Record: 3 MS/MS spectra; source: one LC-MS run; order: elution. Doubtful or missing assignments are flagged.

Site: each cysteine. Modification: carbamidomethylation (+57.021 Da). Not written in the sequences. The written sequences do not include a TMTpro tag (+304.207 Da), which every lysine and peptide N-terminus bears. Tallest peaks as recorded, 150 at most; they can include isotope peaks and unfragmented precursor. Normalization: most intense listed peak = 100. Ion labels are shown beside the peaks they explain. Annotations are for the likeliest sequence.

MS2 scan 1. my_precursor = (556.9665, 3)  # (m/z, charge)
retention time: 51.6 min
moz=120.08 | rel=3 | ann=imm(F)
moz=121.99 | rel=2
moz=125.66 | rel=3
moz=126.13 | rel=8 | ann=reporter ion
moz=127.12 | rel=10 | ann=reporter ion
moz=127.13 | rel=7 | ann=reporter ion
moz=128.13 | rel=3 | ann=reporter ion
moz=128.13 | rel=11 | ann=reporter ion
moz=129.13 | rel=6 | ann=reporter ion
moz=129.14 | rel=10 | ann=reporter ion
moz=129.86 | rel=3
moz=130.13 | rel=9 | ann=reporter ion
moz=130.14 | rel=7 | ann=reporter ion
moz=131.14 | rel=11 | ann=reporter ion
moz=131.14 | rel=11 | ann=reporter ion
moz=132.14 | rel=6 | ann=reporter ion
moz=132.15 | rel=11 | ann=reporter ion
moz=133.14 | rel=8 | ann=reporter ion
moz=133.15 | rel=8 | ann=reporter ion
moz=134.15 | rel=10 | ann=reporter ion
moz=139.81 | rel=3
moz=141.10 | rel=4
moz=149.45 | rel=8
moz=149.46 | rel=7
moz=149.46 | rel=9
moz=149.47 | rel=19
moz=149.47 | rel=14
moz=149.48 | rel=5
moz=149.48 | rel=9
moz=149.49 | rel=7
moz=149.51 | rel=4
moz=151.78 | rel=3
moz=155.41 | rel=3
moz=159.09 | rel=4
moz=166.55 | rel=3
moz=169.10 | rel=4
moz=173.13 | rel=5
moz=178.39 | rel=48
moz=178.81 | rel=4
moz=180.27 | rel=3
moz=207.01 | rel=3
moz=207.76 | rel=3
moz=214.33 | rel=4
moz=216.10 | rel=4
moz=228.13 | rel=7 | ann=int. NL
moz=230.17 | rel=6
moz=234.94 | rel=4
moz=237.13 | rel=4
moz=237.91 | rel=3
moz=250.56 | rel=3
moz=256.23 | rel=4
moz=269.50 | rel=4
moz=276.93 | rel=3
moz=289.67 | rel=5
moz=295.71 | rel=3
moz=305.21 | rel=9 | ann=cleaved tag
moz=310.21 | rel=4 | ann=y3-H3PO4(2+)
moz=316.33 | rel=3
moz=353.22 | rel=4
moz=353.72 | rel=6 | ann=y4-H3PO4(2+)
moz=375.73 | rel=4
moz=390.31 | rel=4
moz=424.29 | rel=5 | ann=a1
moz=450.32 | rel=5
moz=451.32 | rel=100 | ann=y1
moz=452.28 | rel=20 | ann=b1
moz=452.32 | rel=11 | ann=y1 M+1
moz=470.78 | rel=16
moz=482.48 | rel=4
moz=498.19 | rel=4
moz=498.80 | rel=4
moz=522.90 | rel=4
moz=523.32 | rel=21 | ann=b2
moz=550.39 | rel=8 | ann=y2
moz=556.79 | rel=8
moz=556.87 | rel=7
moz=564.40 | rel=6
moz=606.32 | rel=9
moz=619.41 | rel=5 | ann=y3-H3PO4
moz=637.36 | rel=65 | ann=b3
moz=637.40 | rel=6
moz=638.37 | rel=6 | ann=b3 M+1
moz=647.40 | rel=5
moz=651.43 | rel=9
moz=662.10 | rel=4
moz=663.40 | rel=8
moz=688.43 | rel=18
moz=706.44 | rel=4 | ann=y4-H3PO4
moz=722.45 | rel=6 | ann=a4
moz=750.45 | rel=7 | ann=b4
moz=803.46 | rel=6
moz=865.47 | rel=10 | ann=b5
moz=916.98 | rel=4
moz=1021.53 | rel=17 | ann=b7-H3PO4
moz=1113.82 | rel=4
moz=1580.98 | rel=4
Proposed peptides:
1. FANLDSS(ph)VK | 0.70
2. FANLDS(ph)SVK | 0.25

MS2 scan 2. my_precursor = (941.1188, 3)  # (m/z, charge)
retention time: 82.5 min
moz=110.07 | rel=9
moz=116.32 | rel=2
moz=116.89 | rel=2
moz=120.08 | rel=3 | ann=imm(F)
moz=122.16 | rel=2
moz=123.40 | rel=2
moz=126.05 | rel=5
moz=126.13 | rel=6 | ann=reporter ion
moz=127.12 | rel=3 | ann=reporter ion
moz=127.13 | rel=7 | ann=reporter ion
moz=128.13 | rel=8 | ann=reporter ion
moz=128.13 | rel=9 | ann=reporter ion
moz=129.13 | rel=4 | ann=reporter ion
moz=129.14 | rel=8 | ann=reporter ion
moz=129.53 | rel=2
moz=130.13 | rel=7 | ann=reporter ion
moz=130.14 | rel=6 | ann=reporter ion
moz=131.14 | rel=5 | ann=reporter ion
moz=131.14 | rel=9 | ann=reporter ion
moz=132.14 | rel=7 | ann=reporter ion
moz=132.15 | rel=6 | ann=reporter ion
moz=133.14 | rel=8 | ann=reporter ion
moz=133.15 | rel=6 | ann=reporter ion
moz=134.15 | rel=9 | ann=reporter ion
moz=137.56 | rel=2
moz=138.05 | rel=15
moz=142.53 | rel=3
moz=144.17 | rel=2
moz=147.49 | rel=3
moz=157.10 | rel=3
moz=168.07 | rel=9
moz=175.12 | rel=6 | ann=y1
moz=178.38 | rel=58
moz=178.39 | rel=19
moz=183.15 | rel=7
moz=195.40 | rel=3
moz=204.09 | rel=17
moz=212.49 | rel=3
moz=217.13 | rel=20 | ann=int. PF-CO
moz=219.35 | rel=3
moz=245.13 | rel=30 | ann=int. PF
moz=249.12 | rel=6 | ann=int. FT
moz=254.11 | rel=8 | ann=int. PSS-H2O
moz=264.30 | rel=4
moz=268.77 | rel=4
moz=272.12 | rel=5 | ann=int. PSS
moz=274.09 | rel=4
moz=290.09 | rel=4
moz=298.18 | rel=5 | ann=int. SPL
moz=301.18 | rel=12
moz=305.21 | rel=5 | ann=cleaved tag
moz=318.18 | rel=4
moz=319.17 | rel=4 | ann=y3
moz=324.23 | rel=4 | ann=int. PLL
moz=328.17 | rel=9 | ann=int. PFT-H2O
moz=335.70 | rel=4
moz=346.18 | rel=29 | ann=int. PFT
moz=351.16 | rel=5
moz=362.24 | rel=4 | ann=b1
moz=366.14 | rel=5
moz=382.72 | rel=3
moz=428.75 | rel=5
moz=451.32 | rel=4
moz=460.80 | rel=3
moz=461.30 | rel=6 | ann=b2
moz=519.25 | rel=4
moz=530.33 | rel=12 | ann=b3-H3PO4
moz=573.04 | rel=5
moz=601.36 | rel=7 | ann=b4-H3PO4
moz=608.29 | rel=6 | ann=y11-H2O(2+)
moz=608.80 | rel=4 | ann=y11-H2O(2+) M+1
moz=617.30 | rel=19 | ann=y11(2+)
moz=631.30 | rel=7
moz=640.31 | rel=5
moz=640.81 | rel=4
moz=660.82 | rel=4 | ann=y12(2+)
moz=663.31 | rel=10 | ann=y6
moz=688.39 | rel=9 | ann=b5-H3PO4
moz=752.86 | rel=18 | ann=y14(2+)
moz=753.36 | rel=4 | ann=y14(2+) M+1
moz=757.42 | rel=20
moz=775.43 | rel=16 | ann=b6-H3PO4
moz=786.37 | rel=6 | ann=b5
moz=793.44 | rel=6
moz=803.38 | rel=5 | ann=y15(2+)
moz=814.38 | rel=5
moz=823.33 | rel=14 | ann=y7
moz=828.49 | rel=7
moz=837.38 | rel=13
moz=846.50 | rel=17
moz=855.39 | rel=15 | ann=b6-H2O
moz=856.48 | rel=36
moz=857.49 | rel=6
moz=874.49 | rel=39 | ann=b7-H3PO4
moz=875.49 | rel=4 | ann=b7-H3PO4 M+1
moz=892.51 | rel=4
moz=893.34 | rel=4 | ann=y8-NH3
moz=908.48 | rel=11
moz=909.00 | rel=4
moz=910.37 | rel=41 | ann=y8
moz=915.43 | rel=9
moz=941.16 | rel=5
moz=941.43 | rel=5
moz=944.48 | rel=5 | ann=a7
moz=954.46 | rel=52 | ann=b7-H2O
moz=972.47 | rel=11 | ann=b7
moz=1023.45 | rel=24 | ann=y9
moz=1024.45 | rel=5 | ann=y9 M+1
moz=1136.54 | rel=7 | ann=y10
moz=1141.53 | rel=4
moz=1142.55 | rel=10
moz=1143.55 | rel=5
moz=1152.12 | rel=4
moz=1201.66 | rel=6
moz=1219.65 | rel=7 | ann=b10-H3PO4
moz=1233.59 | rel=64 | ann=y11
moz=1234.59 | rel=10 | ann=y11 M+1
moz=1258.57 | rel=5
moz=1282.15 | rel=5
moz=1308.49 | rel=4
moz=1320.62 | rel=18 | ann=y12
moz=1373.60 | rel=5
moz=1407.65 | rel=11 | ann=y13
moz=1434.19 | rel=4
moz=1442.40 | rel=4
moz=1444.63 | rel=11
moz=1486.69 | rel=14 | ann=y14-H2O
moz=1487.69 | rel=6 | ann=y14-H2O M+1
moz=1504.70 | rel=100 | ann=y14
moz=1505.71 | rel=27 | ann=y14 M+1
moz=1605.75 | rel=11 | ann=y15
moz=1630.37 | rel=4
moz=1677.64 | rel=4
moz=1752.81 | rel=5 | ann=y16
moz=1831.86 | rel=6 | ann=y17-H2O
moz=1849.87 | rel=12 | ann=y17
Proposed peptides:
1. GVS(ph)ASSVPFTPSSPLLSCSQEGSR | 0.95
Chemical formula: C110[13C]7H191N30[15N]2O44PS | Residues the ladder does not order: S3-S5, S6-V7, S19-E21, G22-S23

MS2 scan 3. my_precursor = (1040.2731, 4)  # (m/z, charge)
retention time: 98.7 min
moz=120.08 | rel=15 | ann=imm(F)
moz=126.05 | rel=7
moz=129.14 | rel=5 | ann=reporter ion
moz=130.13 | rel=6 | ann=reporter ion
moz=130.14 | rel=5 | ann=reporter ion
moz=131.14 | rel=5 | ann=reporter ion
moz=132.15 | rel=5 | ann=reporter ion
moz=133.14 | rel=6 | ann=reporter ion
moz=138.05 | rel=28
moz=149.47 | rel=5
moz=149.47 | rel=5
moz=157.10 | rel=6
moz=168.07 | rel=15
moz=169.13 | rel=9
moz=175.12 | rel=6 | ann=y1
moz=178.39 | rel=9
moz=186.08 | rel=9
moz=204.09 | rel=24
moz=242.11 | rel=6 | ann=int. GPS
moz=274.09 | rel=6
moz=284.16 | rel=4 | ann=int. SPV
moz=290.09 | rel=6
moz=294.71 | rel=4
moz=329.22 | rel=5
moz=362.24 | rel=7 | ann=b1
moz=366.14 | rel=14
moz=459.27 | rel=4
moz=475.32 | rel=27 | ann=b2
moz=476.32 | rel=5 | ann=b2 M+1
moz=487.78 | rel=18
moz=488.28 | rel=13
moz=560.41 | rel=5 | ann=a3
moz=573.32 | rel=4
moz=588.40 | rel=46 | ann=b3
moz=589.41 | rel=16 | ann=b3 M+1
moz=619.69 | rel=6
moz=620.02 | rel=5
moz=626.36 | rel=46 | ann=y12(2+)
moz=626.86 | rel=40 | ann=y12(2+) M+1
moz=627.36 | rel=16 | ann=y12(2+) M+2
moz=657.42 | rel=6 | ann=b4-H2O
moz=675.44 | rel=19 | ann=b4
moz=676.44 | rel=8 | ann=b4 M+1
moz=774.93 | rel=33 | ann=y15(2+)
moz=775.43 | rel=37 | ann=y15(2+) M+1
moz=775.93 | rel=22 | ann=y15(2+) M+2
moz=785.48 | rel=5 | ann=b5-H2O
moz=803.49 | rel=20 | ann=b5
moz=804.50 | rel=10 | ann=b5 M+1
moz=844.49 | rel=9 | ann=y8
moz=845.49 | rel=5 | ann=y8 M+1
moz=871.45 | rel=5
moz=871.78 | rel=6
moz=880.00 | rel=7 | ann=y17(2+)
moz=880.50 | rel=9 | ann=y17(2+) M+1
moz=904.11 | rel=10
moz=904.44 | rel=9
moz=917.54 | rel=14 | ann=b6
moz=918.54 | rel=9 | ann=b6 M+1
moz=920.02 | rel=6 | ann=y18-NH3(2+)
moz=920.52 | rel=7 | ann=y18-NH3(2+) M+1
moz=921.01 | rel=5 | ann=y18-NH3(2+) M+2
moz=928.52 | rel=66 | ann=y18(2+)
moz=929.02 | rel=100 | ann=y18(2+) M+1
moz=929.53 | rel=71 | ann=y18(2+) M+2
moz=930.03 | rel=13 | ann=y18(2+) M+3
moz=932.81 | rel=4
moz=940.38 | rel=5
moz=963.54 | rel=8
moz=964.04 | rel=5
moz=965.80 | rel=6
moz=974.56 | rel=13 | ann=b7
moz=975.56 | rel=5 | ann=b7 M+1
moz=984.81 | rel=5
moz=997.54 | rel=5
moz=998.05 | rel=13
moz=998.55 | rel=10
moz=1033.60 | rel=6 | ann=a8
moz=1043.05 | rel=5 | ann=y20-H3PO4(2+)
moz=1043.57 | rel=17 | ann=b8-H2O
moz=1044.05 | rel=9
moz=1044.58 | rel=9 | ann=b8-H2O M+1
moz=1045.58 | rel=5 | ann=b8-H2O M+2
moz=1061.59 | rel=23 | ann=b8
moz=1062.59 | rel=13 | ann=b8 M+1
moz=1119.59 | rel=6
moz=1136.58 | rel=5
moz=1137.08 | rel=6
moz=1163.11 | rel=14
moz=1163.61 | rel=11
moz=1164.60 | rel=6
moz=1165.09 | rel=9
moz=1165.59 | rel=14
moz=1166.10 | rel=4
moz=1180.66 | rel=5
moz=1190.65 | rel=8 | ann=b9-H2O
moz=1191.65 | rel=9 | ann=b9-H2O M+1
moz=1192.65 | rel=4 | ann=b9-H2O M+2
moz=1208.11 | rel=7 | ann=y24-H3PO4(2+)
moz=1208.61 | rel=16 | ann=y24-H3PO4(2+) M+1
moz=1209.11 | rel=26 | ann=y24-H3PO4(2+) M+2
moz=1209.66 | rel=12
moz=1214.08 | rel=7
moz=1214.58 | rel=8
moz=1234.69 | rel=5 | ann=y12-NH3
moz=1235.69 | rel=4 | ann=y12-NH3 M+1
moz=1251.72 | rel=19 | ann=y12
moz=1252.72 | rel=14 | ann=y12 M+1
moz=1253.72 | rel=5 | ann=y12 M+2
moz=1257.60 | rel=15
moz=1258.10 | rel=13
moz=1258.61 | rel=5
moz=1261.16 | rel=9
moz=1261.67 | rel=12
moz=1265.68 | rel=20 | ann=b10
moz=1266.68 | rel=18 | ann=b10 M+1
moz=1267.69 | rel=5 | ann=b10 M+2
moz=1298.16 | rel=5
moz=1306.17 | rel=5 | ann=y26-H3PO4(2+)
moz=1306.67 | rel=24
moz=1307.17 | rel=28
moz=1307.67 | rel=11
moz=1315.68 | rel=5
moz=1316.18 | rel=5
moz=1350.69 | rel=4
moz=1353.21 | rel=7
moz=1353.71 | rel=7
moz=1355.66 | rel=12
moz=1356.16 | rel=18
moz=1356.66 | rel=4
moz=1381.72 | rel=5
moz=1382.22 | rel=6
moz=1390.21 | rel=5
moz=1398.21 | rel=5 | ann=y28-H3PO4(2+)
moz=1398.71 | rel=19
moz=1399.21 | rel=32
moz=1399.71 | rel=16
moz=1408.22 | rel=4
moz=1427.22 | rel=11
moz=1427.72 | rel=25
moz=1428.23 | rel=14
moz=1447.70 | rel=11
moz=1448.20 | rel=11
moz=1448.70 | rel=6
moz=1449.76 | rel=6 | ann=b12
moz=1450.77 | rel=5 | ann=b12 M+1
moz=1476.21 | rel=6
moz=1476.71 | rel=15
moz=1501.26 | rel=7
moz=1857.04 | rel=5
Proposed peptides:
1. GLLSQNGSFGPSPVSGGECS(ph)PPLPAEPPGRPLSATLSR | 0.95
Chemical formula: C171[13C]7H287N48[15N]2O60PS | Residues the ladder does not order: F9-G10, P11-S12, P13-S20, P22-L23, P24-E26, P27-R30, P31-S37

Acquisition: The sample was obtained from Mus musculus. Recorded for this sample: strain: Collaborative Cross strains (mixed in multiplex); material: kidney; treatment: fasted 6 hours; extract: Fe-NTA phosphopeptide enrichment; multiplexed samples: male and female mice of 58 Collaborative Cross strains plus pooled reference. Enzymatic digestion was performed using trypsin. Fragment ions were generated by HCD.